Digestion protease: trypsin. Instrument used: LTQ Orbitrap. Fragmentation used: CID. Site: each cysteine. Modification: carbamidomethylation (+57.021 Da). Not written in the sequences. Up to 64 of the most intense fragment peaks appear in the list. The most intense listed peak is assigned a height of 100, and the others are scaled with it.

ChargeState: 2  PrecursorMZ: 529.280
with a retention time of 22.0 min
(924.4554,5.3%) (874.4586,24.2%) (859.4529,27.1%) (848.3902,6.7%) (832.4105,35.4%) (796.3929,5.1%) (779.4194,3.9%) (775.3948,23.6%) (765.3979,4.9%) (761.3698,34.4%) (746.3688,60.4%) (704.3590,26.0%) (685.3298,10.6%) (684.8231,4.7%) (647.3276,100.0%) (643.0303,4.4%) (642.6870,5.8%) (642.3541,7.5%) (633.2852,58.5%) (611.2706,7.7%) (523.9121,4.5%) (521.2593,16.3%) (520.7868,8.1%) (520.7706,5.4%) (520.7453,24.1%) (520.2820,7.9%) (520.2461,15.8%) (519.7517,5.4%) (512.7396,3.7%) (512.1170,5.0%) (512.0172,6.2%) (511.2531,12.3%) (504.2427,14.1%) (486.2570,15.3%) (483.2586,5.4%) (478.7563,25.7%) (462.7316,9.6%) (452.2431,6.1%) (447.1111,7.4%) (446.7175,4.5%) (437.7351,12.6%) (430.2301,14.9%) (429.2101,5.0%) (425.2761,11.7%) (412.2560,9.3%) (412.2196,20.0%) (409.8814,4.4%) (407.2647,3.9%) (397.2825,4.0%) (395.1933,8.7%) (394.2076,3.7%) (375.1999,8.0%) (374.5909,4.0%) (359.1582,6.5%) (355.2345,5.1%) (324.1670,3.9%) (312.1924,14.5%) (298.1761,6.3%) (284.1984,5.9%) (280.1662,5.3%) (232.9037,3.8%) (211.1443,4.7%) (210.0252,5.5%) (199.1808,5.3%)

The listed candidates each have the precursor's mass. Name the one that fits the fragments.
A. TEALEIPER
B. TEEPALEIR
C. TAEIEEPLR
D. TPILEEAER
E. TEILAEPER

TPILEEAER, choice D. b and y ions matched: 1 for A, 1 for B, 1 for C, 9 for D and 1 for E.

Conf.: 99%
Ion assignments:
375.1999	y3
504.2427	y4
633.2852	y5
746.3688	y6
859.4529	y7
430.2301	y7^2
478.7563	y8^2
312.1924	b3
425.2761	b4
407.2647	b4-H2O
284.1984	a3
397.2825	a4
520.7706	precursor-NH3^2